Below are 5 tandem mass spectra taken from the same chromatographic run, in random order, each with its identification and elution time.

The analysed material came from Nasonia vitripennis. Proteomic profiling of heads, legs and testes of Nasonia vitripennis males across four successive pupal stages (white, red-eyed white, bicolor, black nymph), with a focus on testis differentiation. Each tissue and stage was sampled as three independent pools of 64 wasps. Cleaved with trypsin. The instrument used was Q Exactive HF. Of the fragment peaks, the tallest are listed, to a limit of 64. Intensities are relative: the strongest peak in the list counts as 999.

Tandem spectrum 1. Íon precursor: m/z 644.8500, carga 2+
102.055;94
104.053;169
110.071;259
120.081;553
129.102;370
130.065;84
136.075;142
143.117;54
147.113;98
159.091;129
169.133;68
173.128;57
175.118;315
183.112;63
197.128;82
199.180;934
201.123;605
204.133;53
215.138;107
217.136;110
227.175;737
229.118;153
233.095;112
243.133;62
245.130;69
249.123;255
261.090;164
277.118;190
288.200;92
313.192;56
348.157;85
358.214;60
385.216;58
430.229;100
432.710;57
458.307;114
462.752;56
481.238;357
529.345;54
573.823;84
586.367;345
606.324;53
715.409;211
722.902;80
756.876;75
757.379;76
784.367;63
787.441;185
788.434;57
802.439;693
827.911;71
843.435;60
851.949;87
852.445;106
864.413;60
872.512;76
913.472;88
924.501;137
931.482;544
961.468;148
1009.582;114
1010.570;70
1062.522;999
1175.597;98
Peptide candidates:
- ILMESEGAGLLR - 0.99
Interpreted peaks:
  1062.522 y10
  199.180 a2
  227.175 b2
  802.439 y8
  931.482 y9
  586.367 y6
  175.118 y1
  715.409 y7
  104.053 M immonium
  261.090 internal ME
  458.307 y4
  233.095 internal ME-CO
  217.136 internal LM-CO
  1175.597 y11
  102.055 E immonium
  288.200 y2
  913.472 y9-H2O
  245.130 internal LM
  358.214 b3
  529.345 y5
Retention time: 64.0 min

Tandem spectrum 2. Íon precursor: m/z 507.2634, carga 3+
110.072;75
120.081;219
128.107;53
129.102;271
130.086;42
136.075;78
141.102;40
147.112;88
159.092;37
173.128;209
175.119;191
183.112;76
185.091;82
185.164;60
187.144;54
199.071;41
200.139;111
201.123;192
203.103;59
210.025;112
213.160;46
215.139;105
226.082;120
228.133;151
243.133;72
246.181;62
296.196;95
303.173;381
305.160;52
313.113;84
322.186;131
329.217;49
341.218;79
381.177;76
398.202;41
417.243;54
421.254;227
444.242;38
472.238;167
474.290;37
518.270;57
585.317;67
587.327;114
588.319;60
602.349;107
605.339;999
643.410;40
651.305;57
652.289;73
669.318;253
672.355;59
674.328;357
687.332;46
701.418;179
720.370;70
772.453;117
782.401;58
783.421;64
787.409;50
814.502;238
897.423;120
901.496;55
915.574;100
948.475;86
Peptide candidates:
- ENSLKDIDPSVFR - 0.99
Interpreted peaks:
  605.339 y5
  303.173 y5 2+
  669.318 b6-H2O
  421.254 y3
  120.081 F immonium
  173.128 internal SL-CO
  201.123 internal SL
  175.119 y1
  472.238 internal KDID
  322.186 y2
  226.082 b2-H2O
  897.423 b8-H2O
  587.327 y5-H2O
  948.475 y8
  313.113 b3-H2O
  185.091 internal PS
  183.112 internal SL-H2O
  720.370 y6
  782.401 b7-H2O
  305.160 y2-NH3
  329.217 internal SLK
  687.332 b6
  444.242 internal SLKD
Apparently also in the isolation window: LEELILER (2+), giving b2 243.133, y3 417.243, y5 643.410, y6 772.453, y7 901.496
Retention time: 58.0 min

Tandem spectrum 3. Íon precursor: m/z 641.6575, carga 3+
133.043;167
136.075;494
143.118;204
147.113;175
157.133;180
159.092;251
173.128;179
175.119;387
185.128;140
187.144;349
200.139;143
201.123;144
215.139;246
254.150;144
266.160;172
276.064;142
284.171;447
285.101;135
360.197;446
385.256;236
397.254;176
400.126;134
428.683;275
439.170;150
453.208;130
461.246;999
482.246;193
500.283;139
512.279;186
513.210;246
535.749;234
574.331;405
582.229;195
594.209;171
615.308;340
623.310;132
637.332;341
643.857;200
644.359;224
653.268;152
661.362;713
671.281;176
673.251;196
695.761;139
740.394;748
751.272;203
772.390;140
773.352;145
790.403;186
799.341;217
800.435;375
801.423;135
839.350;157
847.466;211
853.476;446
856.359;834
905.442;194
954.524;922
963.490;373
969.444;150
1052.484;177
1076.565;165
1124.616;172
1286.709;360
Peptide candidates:
- M(+15.99)HDISAQGITLVEDIHK - 0.99
Interpreted peaks:
  954.524 y8
  856.359 b8
  740.394 y6
  284.171 y2
  853.476 y7
  428.683 b8 2+
  513.210 b4
  535.749 b10 2+
  799.341 b7
  582.229 b5-H2O
  905.442 b9-CH4SO
  512.279 y4
  1052.484 b10-H2O
  671.281 b6
  397.254 y3
  147.113 y1
  266.160 y2-H2O
  653.268 b6-H2O
  969.444 b9
  285.101 b2
  400.126 b3
  623.310 y5-H2O
  453.208 internal HDIS
Apparently also in the isolation window: LATDHVPILYGKDDLPR (3+), giving y1 175.119, b2 185.128, y3 385.256, y4 500.283, y5 615.308, b6 637.332, b8 847.466, y8 963.490, y9 1076.565, y11 1286.709
Retention time: 54.3 min

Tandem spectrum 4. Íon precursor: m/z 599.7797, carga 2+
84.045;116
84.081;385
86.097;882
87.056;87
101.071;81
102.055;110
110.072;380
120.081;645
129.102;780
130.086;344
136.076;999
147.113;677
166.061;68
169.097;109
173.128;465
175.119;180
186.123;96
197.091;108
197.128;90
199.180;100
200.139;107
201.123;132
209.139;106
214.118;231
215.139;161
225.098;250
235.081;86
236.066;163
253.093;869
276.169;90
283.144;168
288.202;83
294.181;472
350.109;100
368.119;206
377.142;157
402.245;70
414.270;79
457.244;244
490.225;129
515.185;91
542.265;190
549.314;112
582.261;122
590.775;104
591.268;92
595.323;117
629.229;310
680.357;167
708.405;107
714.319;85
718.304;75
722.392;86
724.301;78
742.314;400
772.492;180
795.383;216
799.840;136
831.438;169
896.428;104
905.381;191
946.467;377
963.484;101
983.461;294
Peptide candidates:
- DHDFNIYFK - 0.99
Interpreted peaks:
  136.076 Y immonium
  86.097 L/I immonium
  253.093 b2
  129.102 y1-H2O
  147.113 y1
  120.081 F immonium
  294.181 y2
  742.314 b6
  84.081 K-NH3 immonium
  110.072 H immonium
  946.467 y7
  130.086 y1-NH3
  629.229 b5
  225.098 a2
  457.244 y3
  368.119 b3
  905.381 b7
  542.265 y8 2+
  831.438 y6
  377.142 internal DFN
  590.775 parent-H2O 2+
  350.109 b3-H2O
  591.268 parent-NH3 2+
  515.185 b4
  276.169 y2-H2O
  87.056 N immonium
  235.081 b2-H2O
  714.319 a6
  724.301 b6-H2O
Retention time: 57.6 min

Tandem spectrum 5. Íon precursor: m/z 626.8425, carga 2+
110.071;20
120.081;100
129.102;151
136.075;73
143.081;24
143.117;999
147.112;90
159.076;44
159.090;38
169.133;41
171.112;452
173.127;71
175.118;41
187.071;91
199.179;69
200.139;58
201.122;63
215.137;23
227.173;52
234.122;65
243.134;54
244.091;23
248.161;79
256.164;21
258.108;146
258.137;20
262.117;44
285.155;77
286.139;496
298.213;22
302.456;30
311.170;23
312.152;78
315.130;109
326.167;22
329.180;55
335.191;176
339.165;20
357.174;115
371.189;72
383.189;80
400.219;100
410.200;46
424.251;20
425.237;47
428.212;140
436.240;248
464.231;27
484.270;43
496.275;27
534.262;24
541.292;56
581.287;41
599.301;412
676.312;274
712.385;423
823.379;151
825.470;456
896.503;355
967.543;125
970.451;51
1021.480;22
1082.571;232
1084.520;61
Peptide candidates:
- GLDAALIYTSTK - 0.99
Interpreted peaks:
  143.117 a2
  286.139 b3
  825.470 y7
  171.112 b2
  712.385 y6
  599.301 y5
  896.503 y8
  436.240 y4
  1082.571 y10
  335.191 y3
  129.102 y1-H2O
  258.108 internal DAA
  428.212 b5
  967.543 y9
  357.174 b4
  400.219 a5
  187.071 internal DA
  147.112 y1
  248.161 y2
  136.075 Y immonium
  371.189 internal LDAA
  199.179 internal LI-CO
  541.292 b6
  329.180 a4
  227.173 internal LI
  410.200 b5-H2O
  159.076 internal DA-CO
  484.270 y9 2+
  581.287 y5-H2O
  143.081 internal AA
  298.213 internal ALI
  256.164 internal AAL
  339.165 b4-H2O
Retention time: 62.9 min